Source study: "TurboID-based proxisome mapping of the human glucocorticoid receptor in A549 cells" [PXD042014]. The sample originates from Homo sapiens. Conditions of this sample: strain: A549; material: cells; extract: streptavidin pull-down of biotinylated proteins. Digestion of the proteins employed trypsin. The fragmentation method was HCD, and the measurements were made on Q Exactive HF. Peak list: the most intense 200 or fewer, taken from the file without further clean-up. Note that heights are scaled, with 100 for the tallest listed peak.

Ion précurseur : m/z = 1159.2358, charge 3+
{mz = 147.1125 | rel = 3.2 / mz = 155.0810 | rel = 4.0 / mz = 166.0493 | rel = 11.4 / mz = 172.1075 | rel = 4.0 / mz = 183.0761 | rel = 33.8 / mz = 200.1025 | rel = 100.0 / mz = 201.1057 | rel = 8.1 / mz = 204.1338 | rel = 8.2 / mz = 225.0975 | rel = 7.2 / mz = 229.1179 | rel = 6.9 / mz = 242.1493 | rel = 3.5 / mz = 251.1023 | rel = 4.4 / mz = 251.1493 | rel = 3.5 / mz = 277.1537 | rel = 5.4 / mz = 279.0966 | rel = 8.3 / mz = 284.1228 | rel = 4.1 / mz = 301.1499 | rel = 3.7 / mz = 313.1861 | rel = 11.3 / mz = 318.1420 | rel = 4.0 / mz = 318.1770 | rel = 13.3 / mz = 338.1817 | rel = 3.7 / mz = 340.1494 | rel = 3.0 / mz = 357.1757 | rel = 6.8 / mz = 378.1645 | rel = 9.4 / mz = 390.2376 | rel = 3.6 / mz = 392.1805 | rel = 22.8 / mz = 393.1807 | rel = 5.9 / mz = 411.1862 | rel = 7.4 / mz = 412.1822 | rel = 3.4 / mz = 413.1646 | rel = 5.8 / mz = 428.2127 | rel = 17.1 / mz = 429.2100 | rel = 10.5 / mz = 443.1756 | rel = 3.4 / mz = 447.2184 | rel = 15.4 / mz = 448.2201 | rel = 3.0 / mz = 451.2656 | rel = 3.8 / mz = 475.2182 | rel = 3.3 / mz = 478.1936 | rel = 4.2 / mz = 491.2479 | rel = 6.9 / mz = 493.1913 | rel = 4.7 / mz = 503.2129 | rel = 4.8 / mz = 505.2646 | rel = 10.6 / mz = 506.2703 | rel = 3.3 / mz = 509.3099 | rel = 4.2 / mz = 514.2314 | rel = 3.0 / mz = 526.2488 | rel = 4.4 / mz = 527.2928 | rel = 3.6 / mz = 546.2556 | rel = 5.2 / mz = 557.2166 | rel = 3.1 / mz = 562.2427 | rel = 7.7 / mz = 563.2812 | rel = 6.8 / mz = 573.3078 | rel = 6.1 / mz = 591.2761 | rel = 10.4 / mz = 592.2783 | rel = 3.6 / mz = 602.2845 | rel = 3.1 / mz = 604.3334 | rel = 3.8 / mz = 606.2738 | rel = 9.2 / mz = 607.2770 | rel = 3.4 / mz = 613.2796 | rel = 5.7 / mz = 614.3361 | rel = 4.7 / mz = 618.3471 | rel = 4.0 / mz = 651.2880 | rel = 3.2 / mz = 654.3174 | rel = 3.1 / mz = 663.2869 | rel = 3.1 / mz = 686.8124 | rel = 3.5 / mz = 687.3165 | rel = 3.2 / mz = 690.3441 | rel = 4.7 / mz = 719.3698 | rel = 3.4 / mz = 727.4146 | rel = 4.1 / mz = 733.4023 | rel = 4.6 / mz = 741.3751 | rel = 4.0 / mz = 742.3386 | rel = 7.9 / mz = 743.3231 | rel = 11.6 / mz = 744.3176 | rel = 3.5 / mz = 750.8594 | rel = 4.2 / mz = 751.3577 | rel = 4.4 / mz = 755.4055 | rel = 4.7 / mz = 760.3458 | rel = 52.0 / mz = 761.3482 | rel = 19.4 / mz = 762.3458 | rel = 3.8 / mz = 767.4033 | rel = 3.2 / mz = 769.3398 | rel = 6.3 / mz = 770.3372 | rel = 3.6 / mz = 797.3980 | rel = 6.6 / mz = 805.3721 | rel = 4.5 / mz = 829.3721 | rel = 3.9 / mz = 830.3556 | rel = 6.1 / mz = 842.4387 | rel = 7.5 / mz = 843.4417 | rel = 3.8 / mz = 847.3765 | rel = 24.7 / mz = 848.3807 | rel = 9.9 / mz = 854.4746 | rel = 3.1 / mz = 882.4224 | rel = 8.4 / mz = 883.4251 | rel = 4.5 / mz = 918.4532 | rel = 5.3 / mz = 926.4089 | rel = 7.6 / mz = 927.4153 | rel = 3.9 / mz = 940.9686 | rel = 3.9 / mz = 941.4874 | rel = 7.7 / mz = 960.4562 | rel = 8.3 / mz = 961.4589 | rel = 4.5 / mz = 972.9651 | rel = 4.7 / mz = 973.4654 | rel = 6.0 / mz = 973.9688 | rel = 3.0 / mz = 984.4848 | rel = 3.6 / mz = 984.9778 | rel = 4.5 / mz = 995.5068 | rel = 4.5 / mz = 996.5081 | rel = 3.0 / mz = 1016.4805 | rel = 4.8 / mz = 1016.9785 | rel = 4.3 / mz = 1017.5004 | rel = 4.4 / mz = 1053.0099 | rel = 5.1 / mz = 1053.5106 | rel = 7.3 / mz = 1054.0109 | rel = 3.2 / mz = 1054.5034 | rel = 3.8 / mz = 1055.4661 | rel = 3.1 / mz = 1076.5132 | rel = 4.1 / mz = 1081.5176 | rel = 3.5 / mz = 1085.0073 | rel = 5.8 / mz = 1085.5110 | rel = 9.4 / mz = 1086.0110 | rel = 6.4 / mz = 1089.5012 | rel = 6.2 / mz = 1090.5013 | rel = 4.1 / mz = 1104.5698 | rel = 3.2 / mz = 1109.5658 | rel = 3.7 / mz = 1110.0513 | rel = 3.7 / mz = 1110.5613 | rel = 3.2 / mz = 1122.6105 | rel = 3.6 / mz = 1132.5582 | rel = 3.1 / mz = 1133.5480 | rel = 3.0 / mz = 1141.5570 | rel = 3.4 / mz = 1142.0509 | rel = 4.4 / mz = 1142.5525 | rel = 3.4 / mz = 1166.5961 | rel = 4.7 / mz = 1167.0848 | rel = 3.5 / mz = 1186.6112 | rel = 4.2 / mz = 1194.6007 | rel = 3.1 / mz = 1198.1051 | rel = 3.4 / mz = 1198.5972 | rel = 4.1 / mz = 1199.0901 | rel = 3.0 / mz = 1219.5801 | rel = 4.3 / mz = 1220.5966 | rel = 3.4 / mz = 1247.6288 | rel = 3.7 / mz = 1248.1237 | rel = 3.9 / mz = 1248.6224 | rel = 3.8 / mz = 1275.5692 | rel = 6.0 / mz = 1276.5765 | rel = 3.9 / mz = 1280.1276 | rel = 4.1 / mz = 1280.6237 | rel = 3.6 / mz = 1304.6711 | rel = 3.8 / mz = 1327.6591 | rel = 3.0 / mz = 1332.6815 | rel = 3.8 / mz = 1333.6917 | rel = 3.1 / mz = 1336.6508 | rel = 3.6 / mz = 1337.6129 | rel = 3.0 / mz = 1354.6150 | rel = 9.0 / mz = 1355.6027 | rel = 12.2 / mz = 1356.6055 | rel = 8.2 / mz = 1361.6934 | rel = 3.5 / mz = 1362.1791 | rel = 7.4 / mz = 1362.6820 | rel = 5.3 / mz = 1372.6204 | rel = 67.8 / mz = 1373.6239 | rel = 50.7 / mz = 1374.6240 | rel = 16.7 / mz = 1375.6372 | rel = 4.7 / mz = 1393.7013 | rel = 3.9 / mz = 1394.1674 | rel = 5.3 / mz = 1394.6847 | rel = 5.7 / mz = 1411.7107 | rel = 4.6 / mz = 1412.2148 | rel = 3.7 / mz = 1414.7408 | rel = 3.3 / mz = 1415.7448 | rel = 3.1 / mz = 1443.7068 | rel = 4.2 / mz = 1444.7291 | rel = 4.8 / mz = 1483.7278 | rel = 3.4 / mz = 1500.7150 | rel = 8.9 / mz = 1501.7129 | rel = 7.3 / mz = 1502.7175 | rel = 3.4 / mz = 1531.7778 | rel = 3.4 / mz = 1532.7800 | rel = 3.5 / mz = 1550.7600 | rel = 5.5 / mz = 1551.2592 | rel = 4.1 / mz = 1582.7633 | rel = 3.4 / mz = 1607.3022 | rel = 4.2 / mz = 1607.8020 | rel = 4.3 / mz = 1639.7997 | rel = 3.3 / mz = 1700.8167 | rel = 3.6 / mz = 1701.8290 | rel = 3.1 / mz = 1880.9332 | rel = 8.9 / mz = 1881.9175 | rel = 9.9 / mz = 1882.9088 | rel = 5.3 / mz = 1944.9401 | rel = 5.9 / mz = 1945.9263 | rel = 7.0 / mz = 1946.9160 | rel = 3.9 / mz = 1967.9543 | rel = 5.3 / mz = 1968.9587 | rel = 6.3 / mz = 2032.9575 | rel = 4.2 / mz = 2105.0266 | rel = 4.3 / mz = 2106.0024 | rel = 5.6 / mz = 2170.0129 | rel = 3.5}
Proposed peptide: AQLDYVDLYLIHSPM(ox)SLKPGEELSPTDENGK
Assignment confidence: secure
Next best: none
Formula: C153H239N37O53S; Calculated monoisotopic mass: 3474.6865 Da; Precursor mass error: -0.3 ppm; Backbone bonds with an ion: 26 of 30; Observed mass: 3474.686 Da; Order taken from the database: A1-Q2, P14-M15, S16-L17, G20-E21
Interpreted peaks: 147.1125: y_1, 155.0810: int(PG), 172.1075: a_2, 183.0761: b_2-NH3, 200.1025: b_2, 201.1057: b_2+i, 204.1338: y_2, 225.0975: int(HS), 229.1179: int(LD), 242.1493: int(QL), 251.1023: int(DY-CO), 251.1493: int(IH), 277.1537: int(LY), 279.0966: int(DY), 284.1228: int(PGE), 301.1499: y_3-NH3, 313.1861: b_3, 318.1770: y_3, 338.1817: int(IHS), 357.1757: int(QLD), 378.1645: int(DYV), 390.2376: int(LYL), 392.1805: int(LDY), 393.1807: int(LDY)+i, 411.1862: b_4-NH3, 413.1646: int(PGEE), 428.2127: b_4, 429.2100: y_4-H2O, 443.1756: int(PTDE), 447.2184: y_4, 448.2201: y_4+i, 451.2656: int(LIHS), 491.2479: int(LDYV), 493.1913: int(DYVD), 505.2646: int(DLYL), 506.2703: int(DLYL)+i, 526.2488: int(PGEEL), 527.2928: int(YLIH), 557.2166: int(PTDEN), 562.2427: y_5, 563.2812: a_5, 573.3078: int(PM(ox)SLK), 591.2761: b_5, 592.2783: b_5+i, 613.2796: int(PGEELS), 663.2869: y_6, 686.8124: y_13^2, 687.3165: y_13^2+i, 690.3441: b_6, 742.3386: y_7-H2O, 743.3231: y_7-NH3, 750.8594: y_14^2, 751.3577: y_14^2+i, 760.3458: y_7, 761.3482: y_7+i, 762.3458: y_7+2i, 805.3721: b_7, 829.3721: y_8-H2O, 830.3556: y_8-NH3, 847.3765: y_8, 848.3807: y_8+i, 918.4532: b_8, 940.9686: y_18-CH4SO^2, 960.4562: y_9, 961.4589: y_9+i, 972.9651: y_18^2, 973.4654: y_18^2+i, 973.9688: y_18^2+2i, 984.4848: y_19-CH4SO^2, 984.9778: y_19-CH4SO^2+i, 1016.4805: y_19^2, 1016.9785: y_19^2+i, 1053.0099: y_20-CH4SO^2, 1053.5106: y_20-CH4SO^2+i, 1054.0109: y_20-CH4SO^2+2i, 1054.5034: y_20-CH4SO^2+3i, 1081.5176: b_9, 1085.0073: y_20^2, 1085.5110: y_20^2+i, 1086.0110: y_20^2+2i, 1089.5012: y_10, 1090.5013: y_10+i, 1141.5570: y_21^2, 1142.0509: y_21^2+i, 1142.5525: y_21^2+2i, 1194.6007: b_10, 1275.5692: y_12, 1276.5765: y_12+i, 1327.6591: y_24-NH3^2, 1354.6150: y_13-H2O, 1355.6027: y_13-NH3, 1356.6055: y_13-NH3+i, 1372.6204: y_13, 1373.6239: y_13+i, 1374.6240: y_13+2i, 1375.6372: y_13+3i, 1444.7291: b_12, 1500.7150: y_14, 1501.7129: y_14+i, 1502.7175: y_14+2i, 1531.7778: b_13, 1532.7800: b_13+i, 1700.8167: y_16, 1701.8290: y_16+i, 1967.9543: y_19-CH4SO, 1968.9587: y_19-CH4SO+i